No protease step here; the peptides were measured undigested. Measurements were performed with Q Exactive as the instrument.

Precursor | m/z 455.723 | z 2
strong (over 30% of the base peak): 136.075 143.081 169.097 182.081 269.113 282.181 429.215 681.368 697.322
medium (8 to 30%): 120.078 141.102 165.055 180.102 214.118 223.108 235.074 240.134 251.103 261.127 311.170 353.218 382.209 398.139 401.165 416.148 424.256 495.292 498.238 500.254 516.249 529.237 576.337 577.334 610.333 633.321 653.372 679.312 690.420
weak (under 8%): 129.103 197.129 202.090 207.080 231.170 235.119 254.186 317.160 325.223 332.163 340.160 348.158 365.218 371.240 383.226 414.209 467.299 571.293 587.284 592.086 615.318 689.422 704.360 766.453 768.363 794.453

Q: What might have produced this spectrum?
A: AAAPAIM[+15.9949]SY
Match confidence: 99%

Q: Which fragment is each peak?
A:
- 182.081: y_1
- 269.113: y_2
- 416.148: y_3
- 529.237: y_4
- 697.322: y_6
- 768.363: y_7
- 143.081: b_2
- 214.118: b_3
- 311.170: b_4
- 382.209: b_5
- 495.292: b_6
- 251.103: y_2-H2O
- 398.139: y_3-H2O
- 633.321: y_6-CH4SO
- 679.312: y_6-H2O
- 704.360: y_7-CH4SO
- 467.299: a_6
- 141.102: AP-CO internal
- 169.097: AP internal
- 207.080: M[+15.9949]S-CO internal
- 235.074: M[+15.9949]S internal
- 240.134: AAP internal
- 261.127: IM[+15.9949] internal
- 282.181: PAI internal
- 332.163: AIM[+15.9949] internal
- 348.158: IM[+15.9949]S internal
- 353.218: APAI internal
- 429.215: PAIM[+15.9949] internal
- 516.249: PAIM[+15.9949]S internal
- 136.075: imm Y

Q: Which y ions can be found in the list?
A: y1, y2, y3, y4, y6 and y7.